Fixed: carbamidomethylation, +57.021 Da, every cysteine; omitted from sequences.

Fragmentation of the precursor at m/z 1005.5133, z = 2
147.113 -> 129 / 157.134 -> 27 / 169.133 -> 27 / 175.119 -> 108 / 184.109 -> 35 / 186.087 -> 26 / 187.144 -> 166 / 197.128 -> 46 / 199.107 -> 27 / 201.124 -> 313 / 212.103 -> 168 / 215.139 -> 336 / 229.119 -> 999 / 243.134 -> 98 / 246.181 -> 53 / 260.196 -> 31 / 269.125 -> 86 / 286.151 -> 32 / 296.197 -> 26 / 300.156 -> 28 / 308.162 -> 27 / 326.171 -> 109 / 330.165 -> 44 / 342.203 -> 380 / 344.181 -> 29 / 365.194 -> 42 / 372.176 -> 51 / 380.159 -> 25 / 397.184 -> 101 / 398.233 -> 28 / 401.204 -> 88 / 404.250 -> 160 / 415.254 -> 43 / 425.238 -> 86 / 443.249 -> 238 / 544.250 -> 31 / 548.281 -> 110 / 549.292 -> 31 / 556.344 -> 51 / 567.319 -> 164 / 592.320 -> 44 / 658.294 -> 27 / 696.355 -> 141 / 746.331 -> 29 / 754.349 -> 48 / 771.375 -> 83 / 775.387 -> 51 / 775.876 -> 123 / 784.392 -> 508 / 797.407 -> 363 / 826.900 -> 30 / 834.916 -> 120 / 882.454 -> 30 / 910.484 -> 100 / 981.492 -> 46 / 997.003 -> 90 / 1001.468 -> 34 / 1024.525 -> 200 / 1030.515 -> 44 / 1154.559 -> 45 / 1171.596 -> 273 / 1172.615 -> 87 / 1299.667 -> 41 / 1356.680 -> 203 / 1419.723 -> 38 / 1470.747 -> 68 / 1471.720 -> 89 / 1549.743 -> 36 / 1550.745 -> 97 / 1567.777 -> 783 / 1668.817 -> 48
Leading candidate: VELTPNGQFNITEYGTVK 99%
Calculated monoisotopic mass: 2009.0106 Da | Matched intensity: 83% | Taxon: Myxococcus xanthus | Precursor neutral mass: 2009.012 Da
Labelled peaks: 147.113 y1; 246.181 y2; 404.250 y4; 567.319 y5; 696.355 y6; 797.407 y7; 910.484 y8; 1024.525 y9; 1171.596 y10; 1299.667 y11; 1356.680 y12; 1567.777 y14; 784.392 y14(2+); 1668.817 y15; 834.916 y15(2+); 229.119 b2; 342.203 b3; 443.249 b4; 1154.559 y10-NH3; 1549.743 y14-H2O; 1550.745 y14-NH3; 775.387 y14-H2O(2+); 775.876 y14-NH3(2+); 882.454 y16-H2O(2+); 425.238 b4-H2O; 201.124 a2; 415.254 a4; 997.003 prec-NH3(2+); 184.109 PN-CO internal; 186.087 GQ internal; 187.144 LT-CO internal; 197.128 LT-H2O internal; 199.107 TP internal; 212.103 PN internal; 215.139 LT internal; 243.134 EL internal; 269.125 PNG internal; 326.171 ELT-H2O internal; 344.181 ELT internal; 397.184 PNGQ internal; 544.250 PNGQF internal; 658.294 PNGQFN internal

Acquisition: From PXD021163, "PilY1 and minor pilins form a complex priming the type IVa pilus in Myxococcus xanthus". Species: Myxococcus xanthus DK 1622. Digestion protease: trypsin. Mass spectrometer used: Q Exactive.